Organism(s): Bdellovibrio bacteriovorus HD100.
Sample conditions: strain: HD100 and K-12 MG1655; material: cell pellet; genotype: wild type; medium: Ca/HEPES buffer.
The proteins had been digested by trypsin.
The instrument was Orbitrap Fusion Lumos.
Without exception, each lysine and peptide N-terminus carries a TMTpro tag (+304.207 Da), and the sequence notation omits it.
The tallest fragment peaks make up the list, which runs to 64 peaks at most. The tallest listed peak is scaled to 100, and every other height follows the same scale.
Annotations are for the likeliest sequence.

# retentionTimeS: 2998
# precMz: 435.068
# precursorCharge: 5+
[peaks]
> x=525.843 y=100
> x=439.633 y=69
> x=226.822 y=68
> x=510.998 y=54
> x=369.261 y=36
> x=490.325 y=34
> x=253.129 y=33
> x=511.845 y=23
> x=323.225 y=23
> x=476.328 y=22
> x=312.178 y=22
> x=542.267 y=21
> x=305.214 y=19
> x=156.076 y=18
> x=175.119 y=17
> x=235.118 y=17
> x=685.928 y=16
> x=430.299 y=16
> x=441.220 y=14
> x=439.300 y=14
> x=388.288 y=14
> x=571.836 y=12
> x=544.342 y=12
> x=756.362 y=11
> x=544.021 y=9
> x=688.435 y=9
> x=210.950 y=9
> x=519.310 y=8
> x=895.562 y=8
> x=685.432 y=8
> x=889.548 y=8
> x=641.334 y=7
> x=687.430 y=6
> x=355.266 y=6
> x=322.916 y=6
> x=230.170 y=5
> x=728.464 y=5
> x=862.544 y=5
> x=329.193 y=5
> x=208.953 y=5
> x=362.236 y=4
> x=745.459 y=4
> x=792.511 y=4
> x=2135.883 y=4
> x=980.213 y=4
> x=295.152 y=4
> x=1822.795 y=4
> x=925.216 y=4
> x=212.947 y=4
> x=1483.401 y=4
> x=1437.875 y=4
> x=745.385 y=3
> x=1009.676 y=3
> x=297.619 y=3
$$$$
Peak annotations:
175.12	y1 +R
312.18	y2 +H
441.22	y3 +E
542.27	y4 +T
641.33	y5 +V
756.36	y6 +D
369.26	b1^2+ +K
439.63	b3^3+ +FK
511.00	b5^3+ +VD
544.02	b6^3+ +V
295.15	y2-NH3
305.21	intact tag
Match: KFKVDVTEHR
Posterior probability: 99%
Mods: only the fixed ones; Share of listed intensity explained: 34%; Source protein: Putative methylmalonyl-CoA decarboxylase, gamma-subunit (Bd3862, Q6MGR2); Residues: 11-20; Protein's organism: Bdellovibrio bacteriovorus; Precursor neutral mass: 2170.304 Da; Residues whose order the peaks leave open: F2-K3